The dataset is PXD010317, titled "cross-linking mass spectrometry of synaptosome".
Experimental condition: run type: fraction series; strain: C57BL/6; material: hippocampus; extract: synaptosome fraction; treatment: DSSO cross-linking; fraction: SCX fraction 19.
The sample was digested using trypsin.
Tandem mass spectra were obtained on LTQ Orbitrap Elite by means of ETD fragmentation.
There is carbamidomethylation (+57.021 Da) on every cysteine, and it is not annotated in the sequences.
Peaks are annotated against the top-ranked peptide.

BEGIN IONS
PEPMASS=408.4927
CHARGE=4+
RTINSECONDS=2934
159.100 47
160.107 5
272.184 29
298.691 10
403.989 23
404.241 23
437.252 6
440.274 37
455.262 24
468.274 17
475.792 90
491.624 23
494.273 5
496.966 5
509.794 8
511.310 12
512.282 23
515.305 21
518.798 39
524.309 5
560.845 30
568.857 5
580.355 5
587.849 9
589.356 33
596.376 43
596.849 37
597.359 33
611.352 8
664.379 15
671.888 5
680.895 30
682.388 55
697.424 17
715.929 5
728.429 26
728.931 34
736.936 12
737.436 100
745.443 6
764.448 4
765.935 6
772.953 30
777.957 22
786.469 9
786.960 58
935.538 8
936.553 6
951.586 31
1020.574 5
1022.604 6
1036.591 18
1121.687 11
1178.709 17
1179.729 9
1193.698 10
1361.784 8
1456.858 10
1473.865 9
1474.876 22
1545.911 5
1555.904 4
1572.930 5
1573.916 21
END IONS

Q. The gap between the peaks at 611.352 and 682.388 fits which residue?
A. The residue matching the gap of 71.036 is alanine (A), residue mass 71.037.

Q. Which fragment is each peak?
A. 737.436 c15 2+; 475.792 z8 2+; 682.388 c8; 159.100 z1; 596.376 z5; 518.798 c11 2+; 596.849 c12 2+; 440.274 z4; 589.356 z11 2+; 951.586 z8+H; 680.895 c14 2+; 560.845 z10 2+; 272.184 z2; 455.262 c5; 491.624 z14 3+; 512.282 c6; 515.305 z15 3+; 1036.591 c11; 697.424 z6; 468.274 c10 2+; 1178.709 z11+H; 511.310 z9 2+; 736.936 z14 2+; 1121.687 z10+H; 298.691 z5 2+; 1473.865 c15; 611.352 c7; 935.538 c10; 160.107 c2

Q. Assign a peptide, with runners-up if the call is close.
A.
  AATPPGVARPTRAPLR (prob. 99%)

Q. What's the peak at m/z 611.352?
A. The peak at m/z 611.352 is assigned to c7, which represents the first 7 residues (AATPPGV), charge 1+.

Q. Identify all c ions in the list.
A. c2, c5, c6, c7, c8, c10, c11, c12, c14 and c15.

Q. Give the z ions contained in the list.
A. z1, z2, z4, z5, z6, z8, z9, z10, z11, z14 and z15.